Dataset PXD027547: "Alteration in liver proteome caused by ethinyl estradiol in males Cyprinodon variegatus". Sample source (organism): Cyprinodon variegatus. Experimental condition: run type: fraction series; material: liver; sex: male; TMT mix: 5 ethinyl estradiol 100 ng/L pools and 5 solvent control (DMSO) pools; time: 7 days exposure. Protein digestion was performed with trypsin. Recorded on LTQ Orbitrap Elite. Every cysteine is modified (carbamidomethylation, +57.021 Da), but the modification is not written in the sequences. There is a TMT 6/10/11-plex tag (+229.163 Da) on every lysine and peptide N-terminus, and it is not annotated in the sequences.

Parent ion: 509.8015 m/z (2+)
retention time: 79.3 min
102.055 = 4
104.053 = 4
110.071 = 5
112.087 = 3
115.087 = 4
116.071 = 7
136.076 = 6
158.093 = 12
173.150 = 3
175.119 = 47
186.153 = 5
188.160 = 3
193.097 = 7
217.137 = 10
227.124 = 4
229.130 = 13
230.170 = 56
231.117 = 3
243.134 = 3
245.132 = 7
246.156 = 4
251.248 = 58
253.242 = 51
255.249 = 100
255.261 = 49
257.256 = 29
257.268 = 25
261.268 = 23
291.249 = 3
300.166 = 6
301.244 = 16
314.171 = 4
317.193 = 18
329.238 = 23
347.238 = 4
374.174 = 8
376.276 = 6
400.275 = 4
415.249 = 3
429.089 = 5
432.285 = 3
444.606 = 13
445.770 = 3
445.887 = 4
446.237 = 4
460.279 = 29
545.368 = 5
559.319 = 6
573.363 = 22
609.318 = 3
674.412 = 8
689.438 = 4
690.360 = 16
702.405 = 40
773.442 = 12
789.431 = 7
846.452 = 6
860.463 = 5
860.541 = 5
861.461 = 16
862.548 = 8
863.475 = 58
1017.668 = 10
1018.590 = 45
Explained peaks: y(1) 175.119; y(2) 246.156; y(3) 317.193; y(4) 446.237; y(5) 559.319; y(6) 690.360; b(1) 329.238; b(2) 460.279; b(3) 573.363; b(4) 702.405; b(5) 773.442; y(1)-17 158.093; y(2)-17 229.130; y(3)-17 300.166; a(1) 301.244; a(2) 432.285; a(3) 545.368; a(4) 674.412; precursor 1018.590; internal LEA 314.171; internal MLE 374.174; Imm-E 102.055; Imm-M 104.053; Imm-R-17 112.087; tag ion 230.170
Shortlist:
* VMLEAAR, probability 0.99
PTMs: only the fixed ones | Mass error: +4.0 ppm | Share of listed intensity explained: 42% | Backbone bonds with an ion: 6 of 6 | Protein: Aldehyde dehydrogenase 9 family, member A1a, tandem duplicate 2 (A0A3Q2CWT6) | Location: 87-93 | Precursor neutral mass: 1017.588 Da | Residues whose order the peaks leave open: none